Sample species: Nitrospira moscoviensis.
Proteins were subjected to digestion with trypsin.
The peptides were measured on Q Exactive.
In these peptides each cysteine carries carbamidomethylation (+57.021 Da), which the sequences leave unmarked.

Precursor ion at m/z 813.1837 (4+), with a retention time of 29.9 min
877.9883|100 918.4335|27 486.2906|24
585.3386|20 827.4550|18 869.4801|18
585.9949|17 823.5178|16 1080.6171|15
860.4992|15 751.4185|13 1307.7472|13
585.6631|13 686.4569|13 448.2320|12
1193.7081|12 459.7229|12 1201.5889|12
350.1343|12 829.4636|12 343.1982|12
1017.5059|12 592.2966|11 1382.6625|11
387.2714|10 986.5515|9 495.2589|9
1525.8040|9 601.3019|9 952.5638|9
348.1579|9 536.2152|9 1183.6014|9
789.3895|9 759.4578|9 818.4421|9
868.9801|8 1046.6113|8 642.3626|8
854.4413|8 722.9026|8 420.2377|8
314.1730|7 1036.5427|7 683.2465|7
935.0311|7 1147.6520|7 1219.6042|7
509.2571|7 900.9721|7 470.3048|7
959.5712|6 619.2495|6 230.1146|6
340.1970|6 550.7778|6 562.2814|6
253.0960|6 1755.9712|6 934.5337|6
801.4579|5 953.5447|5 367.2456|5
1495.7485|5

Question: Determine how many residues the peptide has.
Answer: 29 residues in total.

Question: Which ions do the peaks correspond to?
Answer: y3 +LVR = 387.2714; y6 +SIV = 686.4569; y7 +H = 823.5178; y8 +E = 952.5638; y9 +Q = 1080.6171; y10 +L = 1193.7081; y11 +N = 1307.7472; y12++ +H = 722.9026; y13++ +G = 751.4185; y15++ +GV = 829.4636; y16++ +P = 877.9883; y16+++ = 585.6631; y17++ +I = 934.5337; b4 = 470.3048; b5 +N[Deamidated] = 585.3386; b6 +G = 642.3626; b7 +M[Oxidation] = 789.3895; b8 +E = 918.4335; b8++ = 459.7229; b9 +V = 1017.5059; b9++ = 509.2571; b11 +TT = 1219.6042; b12 +Y = 1382.6625; b13 +I = 1495.7485; y16-H2O++ = 868.9801; y16-NH3++ = 869.4801; b8-CH4SO = 854.4413; b10-H2O++ = 550.7778; b11-H2O = 1201.5889; b11-H2O++ = 601.3019; internal-PGVGH = 448.2320; y16+++ 13C = 585.9949; y17++ 13C = 935.0311

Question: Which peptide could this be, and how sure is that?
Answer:
1. VRLTN[Deamidated]GM[Oxidation]EVTTYIPGVGHNLQEHSIVLVR - very strong, 98%

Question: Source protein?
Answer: Small ribosomal subunit protein uS12 (rpsL, A0A0K2G9T8), residues 55 to 83.

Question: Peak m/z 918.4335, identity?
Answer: The peak at m/z 918.4335 is assigned to b8, which represents the first 8 residues (VRLTNGME), charge 1+.